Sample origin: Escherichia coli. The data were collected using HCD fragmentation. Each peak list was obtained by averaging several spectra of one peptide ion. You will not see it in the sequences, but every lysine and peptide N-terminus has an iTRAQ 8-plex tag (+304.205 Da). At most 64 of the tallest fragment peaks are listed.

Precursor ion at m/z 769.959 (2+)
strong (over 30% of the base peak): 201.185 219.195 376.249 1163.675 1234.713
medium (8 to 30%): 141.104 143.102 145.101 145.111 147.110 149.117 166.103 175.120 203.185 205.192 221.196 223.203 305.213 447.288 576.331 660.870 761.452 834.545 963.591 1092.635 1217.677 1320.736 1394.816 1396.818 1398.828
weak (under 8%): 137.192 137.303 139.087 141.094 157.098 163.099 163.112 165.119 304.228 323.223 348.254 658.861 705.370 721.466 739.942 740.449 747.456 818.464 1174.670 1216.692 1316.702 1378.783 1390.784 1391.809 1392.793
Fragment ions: 175.120 [y1]; 305.213 [intact tag]; 348.254 [a1]; 376.249 [b1]; 447.288 [b2]; 576.331 [b3]; 705.370 [b4]; 721.466 [y3]; 761.452 [precursor-17^2+]; 818.464 [b5]; 834.545 [y4]; 963.591 [y5]; 1092.635 [y6]; 1163.675 [y7]
Peptide matches:
1) AAEELNKR, 99%
Mods: only the fixed ones
Theoretical neutral mass: 1537.9038 Da
Matched intensity: 30%